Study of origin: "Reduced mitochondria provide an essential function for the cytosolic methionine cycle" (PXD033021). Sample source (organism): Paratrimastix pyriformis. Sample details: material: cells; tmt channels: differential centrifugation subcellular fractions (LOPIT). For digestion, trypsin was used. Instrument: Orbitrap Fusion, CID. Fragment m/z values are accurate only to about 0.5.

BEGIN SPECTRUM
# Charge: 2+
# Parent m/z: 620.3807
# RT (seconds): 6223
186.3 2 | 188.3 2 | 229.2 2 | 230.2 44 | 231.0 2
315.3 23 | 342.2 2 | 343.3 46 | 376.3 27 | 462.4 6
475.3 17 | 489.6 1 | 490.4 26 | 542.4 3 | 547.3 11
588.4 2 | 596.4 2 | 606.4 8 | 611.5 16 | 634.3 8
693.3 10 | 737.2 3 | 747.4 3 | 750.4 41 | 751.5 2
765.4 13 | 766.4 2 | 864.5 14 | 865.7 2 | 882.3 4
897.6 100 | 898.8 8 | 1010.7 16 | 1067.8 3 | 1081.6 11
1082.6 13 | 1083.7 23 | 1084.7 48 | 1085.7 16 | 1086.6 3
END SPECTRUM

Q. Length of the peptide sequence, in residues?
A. Residue count: 7.

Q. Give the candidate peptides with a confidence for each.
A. (tmt)-IFGSMVK(tmt)
How sure: confident, 99%
Other contenders: nothing close

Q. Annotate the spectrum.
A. a(1) (315.3) | b(1) (343.3) | y(1) (376.3) | a(2) (462.4) | y(2) (475.3) | b(2) (490.4) | b(3) (547.3) | y(3)-H2O (588.4) | y(3) (606.4) | parent-H2O++ (611.5) | b(4) (634.3) | y(4) (693.3) | b(5)-H2O (747.4) | y(5) (750.4) | y(5) isotope (751.5) | b(5) (765.4) | b(5) isotope (766.4) | b(6) (864.5) | y(6) (897.6)